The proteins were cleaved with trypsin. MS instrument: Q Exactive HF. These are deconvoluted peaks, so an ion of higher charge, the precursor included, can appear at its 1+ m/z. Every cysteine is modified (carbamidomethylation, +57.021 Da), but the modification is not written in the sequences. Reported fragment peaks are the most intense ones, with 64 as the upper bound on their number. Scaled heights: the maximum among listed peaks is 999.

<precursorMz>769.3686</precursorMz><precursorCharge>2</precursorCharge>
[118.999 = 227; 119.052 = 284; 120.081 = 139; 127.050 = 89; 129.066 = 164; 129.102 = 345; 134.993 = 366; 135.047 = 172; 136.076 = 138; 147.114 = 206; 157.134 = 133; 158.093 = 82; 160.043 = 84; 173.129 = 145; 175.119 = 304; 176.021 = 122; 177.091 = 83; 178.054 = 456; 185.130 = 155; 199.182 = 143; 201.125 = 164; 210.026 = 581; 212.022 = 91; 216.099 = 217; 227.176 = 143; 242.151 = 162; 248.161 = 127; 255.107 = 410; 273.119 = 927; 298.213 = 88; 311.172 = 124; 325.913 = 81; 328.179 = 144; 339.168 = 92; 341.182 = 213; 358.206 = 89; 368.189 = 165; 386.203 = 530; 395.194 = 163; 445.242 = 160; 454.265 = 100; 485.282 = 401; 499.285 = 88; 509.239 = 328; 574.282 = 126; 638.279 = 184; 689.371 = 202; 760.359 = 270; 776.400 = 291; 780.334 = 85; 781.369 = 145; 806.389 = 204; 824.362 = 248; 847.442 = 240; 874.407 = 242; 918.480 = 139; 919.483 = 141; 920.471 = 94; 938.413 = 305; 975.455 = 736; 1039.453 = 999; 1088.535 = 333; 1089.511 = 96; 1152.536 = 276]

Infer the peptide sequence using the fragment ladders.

The precursor is at m/z 769.3686, its charge is 2+, and its neutral mass is 1536.723 Da.

y ladder, read from the C-terminal end, beginning with water plus a proton (19.018):
y1 147.114: +128.096 = K
y2 248.161: +101.047 = T
y3 395.194: +147.033 = M(+15.99)
y4 509.239: +114.045 = N
y5 638.279: +129.040 = E
y6 824.362: +186.083 = W
y7 938.413: +114.051 = N
y8 1039.453: +101.040 = T
y9 1152.536: +113.083 = L/I
Taking the last y ion from MH+ leaves 385.19 = a gap (residues unknown)

Reading the b ions from the N-terminus, with a proton (1.007) as the start:
b 273.119: +272.112 = a gap (residues unknown)
b 386.203: +113.084 = L/I
b 499.285: +113.082 = L/I

Putting the steps together: [272.112 Da]LLTNWENM[Oxidation]TK. This is not a full sequence. I and L are not distinguished.

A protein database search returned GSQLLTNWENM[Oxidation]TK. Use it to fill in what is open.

GSQ weighs 272.112, for the gap of 272.112.
The whole peptide comes to 1536.724 Da, against 1536.723 measured.

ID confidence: secure
Marked peaks: {"y8": 1039.453, "b3": 273.119, "y8-CH4SO": 975.455, "b4": 386.203, "b3-H2O": 255.107, "y1-H2O": 129.102, "y9-CH4SO": 1088.535, "y4": 509.239, "y7": 938.413, "y9": 1152.536, "precursor-H2O++": 760.359, "y6": 824.362, "y7-CH4SO": 874.407, "y1": 147.114, "y5": 638.279, "b4-H2O": 368.189, "y3": 395.194, "y4-CH4SO": 445.242, "y2": 248.161, "y5-CH4SO": 574.282, "a4": 358.206, "b2-H2O": 127.050, "b5": 499.285}